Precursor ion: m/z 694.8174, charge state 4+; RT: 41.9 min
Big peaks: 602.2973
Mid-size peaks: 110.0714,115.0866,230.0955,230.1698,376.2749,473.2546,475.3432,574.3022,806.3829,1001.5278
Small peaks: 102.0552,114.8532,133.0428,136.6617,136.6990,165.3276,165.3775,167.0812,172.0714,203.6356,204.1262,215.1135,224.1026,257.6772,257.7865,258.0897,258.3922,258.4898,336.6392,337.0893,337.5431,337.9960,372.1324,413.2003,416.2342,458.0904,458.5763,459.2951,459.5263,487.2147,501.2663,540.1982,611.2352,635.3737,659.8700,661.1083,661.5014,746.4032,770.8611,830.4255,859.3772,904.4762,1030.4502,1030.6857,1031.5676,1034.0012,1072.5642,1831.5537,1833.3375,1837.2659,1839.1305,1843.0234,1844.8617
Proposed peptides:
1. [TMT6plex]-GEGEPC[Carbamidomethyl]GGGAAGGGHC[Carbamidomethyl]APGM[Oxidation]EC[Carbamidomethyl]VK[TMT6plex] (fairly confident)
Theoretical neutral mass: 2775.2239 Da; Error: +6.0 ppm; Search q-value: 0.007; Protein match: Insulin-like growth factor-binding protein 7 (Igfbp7, Q3UFA6); Position in protein: 66-89; Species: Mus musculus; Measured neutral mass: 2775.240 Da
Annotated peaks: 376.2749 [y1], 475.3432 [y2], 635.3737 [y3], 416.2342 [b2], 473.2546 [b3], 602.2973 [b4], 859.3772 [b6], 1030.4502 [b9], 746.4032 [y4-H2O], 904.4762 [y6-CH4SO], 1001.5278 [y7-CH4SO], 1072.5642 [y8-CH4SO], 574.3022 [a4], 172.0714 [internal GGG], 372.1324 [internal PC[Carbamidomethyl]GG], 102.0552 [imm. E], 110.0714 [imm. H], 133.0428 [imm. C(cam)], 230.1698 [whole tag]

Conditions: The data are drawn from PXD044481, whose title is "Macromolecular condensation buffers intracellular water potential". Sample origin: Mus musculus. Primary mouse lung fibroblasts were adapted for two weeks to different temperatures and medium osmolarities to study proteome and phosphoproteome adaptation to changes in water potential. Ten samples (five conditions in duplicate) were TMT-labelled, pooled and fractionated. Sample details: material: primary lung fibroblasts; tmt channels: control, hypoosmotic, hyperosmotic, low temperature, high temperature (duplicates) mixed in one run. Enzyme: trypsin. Fragmentation was carried out by HCD, with Q Exactive as the instrument.